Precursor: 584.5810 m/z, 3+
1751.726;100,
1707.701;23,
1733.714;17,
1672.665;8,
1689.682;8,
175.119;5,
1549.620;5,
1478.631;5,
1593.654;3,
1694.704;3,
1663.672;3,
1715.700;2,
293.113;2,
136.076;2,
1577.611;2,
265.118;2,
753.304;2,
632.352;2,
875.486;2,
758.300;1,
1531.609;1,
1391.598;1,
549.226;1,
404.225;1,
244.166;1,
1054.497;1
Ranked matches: unassigned

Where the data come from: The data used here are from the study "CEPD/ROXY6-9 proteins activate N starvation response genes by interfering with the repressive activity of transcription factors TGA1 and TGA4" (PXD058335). Organism of origin: Arabidopsis thaliana. Sample details: strain: Col-0; material: root; treatment: biotin 150 µM, 1 h; extract: streptavidin pull-down of biotinylated proteins. Digestion protease: trypsin. Tandem mass spectra were obtained on Q Exactive HF. Fragments with a clear isotope pattern were recalculated as singly charged ions.